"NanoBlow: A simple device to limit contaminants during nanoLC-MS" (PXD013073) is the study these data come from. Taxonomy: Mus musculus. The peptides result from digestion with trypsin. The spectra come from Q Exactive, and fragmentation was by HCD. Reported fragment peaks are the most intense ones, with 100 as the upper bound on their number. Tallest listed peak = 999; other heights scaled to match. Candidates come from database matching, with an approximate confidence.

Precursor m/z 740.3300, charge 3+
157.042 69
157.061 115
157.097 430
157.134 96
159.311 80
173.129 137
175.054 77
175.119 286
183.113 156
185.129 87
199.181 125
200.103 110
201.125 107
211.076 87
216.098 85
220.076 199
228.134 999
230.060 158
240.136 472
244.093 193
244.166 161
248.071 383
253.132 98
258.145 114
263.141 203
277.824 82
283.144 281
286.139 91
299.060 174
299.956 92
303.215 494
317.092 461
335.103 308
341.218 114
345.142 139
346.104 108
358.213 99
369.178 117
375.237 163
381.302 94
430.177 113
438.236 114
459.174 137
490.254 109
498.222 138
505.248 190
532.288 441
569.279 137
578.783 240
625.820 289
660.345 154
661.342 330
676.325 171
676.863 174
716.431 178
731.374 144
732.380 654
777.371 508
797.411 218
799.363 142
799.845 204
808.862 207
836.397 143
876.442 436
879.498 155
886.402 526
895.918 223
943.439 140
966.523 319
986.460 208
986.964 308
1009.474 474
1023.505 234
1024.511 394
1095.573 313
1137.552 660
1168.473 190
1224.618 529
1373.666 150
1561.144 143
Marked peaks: y1 = 175.119 | y4 = 532.288 | y5 = 660.345 | y6 = 797.411 | y8 = 1009.474 | y8^2 = 505.248 | y9^2 = 578.783 | y15^2 = 886.402 | y17^2 = 986.460 | b2 = 248.071 | b3 = 335.103 | y13-H2O^2 = 799.363 | y13-NH3^2 = 799.845 | b2-H2O = 230.060 | b3-H2O = 317.092 | b4-H2O = 430.177 | a2 = 220.076 | int(SIG-H2O) = 240.136 | int(SIG) = 258.145 | y17^2 iso1 = 986.964
Match: C(cam)SSIGVQDSEFPDHQPYPR
Reliability: confident
PTMs: carbamidomethylation on C1; Formula: C95H139N27O33S; Monoisotopic mass: 2217.9749 Da; Share of listed intensity explained: 30%; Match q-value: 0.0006; Neutral mass: 2217.968 Da